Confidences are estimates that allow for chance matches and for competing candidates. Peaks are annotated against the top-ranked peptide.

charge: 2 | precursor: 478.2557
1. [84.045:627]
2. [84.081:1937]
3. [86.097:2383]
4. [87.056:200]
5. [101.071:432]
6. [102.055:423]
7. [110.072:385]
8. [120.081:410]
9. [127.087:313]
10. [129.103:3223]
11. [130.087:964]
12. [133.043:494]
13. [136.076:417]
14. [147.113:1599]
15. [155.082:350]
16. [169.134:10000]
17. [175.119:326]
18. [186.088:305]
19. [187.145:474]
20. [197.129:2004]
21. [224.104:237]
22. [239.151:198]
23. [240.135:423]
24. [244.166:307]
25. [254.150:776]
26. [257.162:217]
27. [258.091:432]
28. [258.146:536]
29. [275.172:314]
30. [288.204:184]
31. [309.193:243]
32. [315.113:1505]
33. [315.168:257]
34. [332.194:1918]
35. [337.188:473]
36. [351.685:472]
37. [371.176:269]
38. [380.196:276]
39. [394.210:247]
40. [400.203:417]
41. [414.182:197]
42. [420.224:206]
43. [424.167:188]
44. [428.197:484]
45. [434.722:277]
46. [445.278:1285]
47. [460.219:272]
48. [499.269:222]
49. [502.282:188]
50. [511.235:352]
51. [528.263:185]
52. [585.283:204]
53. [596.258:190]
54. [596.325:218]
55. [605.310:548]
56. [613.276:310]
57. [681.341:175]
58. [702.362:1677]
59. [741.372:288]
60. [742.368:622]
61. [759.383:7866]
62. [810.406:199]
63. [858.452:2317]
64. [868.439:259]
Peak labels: 84.045 [Q-NH3 immonium], 84.081 [K-NH3 immonium], 86.097 [L/I immonium], 101.071 [Q immonium], 127.087 [int GP-CO], 129.103 [y1-H2O], 130.087 [y1-NH3], 133.043 [C(cam) immonium], 147.113 [y1], 155.082 [int GP], 169.134 [a2], 186.088 [int GQ], 197.129 [b2], 254.150 [b3], 257.162 [y2-H2O], 258.091 [int PC[Carbamidomethyl]], 258.146 [y2-NH3], 275.172 [y2], 315.113 [int GPC[Carbamidomethyl]], 315.168 [y3-NH3], 332.194 [y3], 351.685 [y6++], 371.176 [int PC[Carbamidomethyl]I], 380.196 [y7++], 414.182 [int VGPC[Carbamidomethyl]], 428.197 [int GPC[Carbamidomethyl]I], 445.278 [y4], 511.235 [b5], 605.310 [y5], 681.341 [b7], 702.362 [y6], 759.383 [y7], 858.452 [y8]
Proposed sequence: PVGPC[Carbamidomethyl]IGQK, secure
Mods: carbamidomethylation on C5
Molecular formula: C41H70N12O12S
Calculated monoisotopic mass: 954.4957 Da
Mass error: +1.2 ppm
Explained intensity: 84%
Backbone bonds with an ion: 8 of 8
Precursor neutral mass: 954.497 Da

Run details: The biological source of the sample is Borreliella burgdorferi.